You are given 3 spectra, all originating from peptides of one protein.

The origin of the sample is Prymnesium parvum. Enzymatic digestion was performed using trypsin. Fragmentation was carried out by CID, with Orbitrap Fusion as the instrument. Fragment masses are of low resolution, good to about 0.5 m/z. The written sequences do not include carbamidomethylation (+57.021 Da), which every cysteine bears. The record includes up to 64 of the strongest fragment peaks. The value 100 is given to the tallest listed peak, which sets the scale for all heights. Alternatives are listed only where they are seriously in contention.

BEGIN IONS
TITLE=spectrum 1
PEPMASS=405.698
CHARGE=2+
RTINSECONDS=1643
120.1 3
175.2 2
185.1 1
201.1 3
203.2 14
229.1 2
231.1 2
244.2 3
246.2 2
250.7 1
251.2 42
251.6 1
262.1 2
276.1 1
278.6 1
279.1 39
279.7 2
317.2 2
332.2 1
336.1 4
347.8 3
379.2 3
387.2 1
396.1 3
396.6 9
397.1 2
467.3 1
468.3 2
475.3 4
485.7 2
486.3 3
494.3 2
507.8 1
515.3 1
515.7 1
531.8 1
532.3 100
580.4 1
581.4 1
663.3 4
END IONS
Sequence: FMGASAAR
Confidence: 0.99
Other candidates: n/a
Ion assignments:
  175.2 y1
  251.2 a2
  279.1 b2
  317.2 y3
  336.1 b3
  379.2 a4
  396.6 prec-H2O²⁺
  475.3 y5
  532.3 y6
  663.3 y7

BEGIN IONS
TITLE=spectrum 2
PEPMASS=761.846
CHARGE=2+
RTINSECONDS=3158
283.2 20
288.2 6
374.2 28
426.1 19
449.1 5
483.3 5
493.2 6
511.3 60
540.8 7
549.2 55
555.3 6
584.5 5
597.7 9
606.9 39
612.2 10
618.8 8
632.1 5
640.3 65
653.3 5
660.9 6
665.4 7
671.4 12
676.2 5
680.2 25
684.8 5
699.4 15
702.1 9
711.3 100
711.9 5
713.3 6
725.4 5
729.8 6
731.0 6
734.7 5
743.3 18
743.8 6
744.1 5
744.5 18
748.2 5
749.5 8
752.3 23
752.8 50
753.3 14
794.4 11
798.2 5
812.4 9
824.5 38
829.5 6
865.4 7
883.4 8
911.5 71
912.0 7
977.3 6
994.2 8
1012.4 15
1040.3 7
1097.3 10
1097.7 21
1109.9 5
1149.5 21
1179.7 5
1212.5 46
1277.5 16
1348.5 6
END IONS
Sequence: YFDGESLAEHQAR
Confidence: 0.99
Other candidates: n/a
Ion assignments:
  283.2 a2
  374.2 y3
  426.1 b3
  483.3 b4
  493.2 y4-H2O
  511.3 y4
  549.2 y10²⁺
  597.7 y11-H2O²⁺
  606.9 y11²⁺
  612.2 b5
  640.3 y5
  671.4 y12-H2O²⁺ or a6
  680.2 y12²⁺
  711.3 y6
  752.8 prec-H2O²⁺
  794.4 b7-H2O
  812.4 b7
  824.5 y7
  865.4 b8-H2O
  883.4 b8
  911.5 y8
  1012.4 b9
  1097.7 y10
  1149.5 b10
  1212.5 y11
  1277.5 b11
  1348.5 b12

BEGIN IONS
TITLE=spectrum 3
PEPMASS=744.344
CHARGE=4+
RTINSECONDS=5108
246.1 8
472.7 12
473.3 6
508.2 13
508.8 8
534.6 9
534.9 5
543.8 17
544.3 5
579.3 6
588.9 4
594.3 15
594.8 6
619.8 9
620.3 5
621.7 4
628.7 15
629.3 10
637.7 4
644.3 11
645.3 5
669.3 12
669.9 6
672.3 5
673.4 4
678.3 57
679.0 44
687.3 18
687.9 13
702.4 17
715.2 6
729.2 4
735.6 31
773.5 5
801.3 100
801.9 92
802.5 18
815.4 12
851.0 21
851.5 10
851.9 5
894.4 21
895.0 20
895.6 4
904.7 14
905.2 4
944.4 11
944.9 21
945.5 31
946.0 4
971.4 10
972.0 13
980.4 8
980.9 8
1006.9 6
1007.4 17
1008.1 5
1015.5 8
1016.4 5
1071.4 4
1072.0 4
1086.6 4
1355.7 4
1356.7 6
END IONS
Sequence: ARTDEEIEAATSVPMSELRDPEADDAR
Confidence: 0.99
Other candidates: n/a
Ion assignments:
  246.1 y2
  472.7 b8²⁺
  508.2 b9²⁺
  543.8 b10²⁺
  579.3 y10²⁺
  594.3 b11²⁺
  687.3 b13²⁺ or y12²⁺
  702.4 b6
  735.6 b14²⁺
  773.5 y7
  801.3 y14²⁺ or b15²⁺
  815.4 b7
  851.0 y15²⁺
  894.4 y16²⁺
  944.4 b8
  944.9 y17²⁺
  971.4 y18-H2O²⁺
  980.4 y18²⁺
  1015.5 b9
  1016.4 b9 13C
  1086.6 b10

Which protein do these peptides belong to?
Cytochrome b-c1 complex subunit Rieske, mitochondrial (AB1Y20_000785, A0AB34KBF1).

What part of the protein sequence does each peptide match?
YFDGESLAEHQAR (47-59), FMGASAAR (80-87), ARTDEEIEAATSVPMSELRDPEADDAR (135-161).

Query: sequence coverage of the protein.
Coverage = 48/231 residues = 21%.